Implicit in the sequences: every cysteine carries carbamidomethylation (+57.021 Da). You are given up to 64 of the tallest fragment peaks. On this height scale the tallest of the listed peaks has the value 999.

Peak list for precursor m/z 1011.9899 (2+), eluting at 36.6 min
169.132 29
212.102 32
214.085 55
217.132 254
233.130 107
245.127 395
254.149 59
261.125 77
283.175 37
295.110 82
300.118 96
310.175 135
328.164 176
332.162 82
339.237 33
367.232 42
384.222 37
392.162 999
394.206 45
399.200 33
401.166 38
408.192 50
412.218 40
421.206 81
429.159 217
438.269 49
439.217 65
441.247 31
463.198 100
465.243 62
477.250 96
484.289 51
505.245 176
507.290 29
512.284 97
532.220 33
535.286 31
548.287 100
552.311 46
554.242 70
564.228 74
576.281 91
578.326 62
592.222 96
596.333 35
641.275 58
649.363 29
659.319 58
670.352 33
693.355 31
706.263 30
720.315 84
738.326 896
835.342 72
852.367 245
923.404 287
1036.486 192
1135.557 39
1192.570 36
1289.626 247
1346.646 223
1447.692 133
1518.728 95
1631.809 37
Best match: PFM[Oxidation]IATGPGVIANPSDEYK
Confidence: very strong, 98%
Chemical formula: C91H139N21O29S | Intensity explained: 88% | Bonds covered: 16 of 18 | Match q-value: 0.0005 | From protein: Branched-chain-amino-acid aminotransferase (Fjoh_4770, A5FAK5) | Position in protein: 143-161 | Species: Flavobacterium johnsoniae | Precursor neutral mass: 2021.965 Da | Residues the ladder does not order: P1-F2, Y18-K19
Identified fragments:
169.132 29 ?
212.102 32 internal NP
214.085 55 ?
217.132 254 a2
233.130 107 internal M[Oxidation]I-CO
245.127 395 b2
254.149 59 internal PGV
261.125 77 internal M[Oxidation]I
283.175 37 ?
295.110 82 internal FM[Oxidation]
300.118 96 internal PSD
310.175 135 y2
328.164 176 b3-CH4SO
332.162 82 internal M[Oxidation]IA
339.237 33 ?
367.232 42 internal PGVI
384.222 37 ?
392.162 999 b3
394.206 45 ?
399.200 33 ?
401.166 38 ?
408.192 50 internal FM[Oxidation]I
412.218 40 ?
421.206 81 y3-H2O
429.159 217 internal PSDE
438.269 49 internal PGVIA
439.217 65 y3
441.247 31 b4-CH4SO
463.198 100 ?
465.243 62 ?
477.250 96 a4
484.289 51 ?
505.245 176 b4
507.290 29 ?
512.284 97 b5-CH4SO
532.220 33 ?
535.286 31 ?
548.287 100 a5
552.311 46 internal PGVIAN
554.242 70 y4
564.228 74 ?
576.281 91 b5
578.326 62 ?
592.222 96 internal PSDEY
596.333 35 ?
641.275 58 y5
649.363 29 ?
659.319 58 b6-H2O
670.352 33 b7-CH4SO
693.355 31 ?
706.263 30 ?
720.315 84 y6-H2O
738.326 896 y6
835.342 72 y7-NH3
852.367 245 y7
923.404 287 y8
1036.486 192 y9
1135.557 39 y10
1192.570 36 y11
1289.626 247 y12
1346.646 223 y13
1447.692 133 y14
1518.728 95 y15
1631.809 37 y16

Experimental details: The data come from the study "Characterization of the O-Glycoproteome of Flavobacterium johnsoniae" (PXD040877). This one is from Flavobacterium johnsoniae UW101. The sample: strain: UW101; material: soluble fraction; extract: SDS-PAGE gel bands, trypsin digest. The digestion used trypsin. MS used: Orbitrap Fusion Lumos.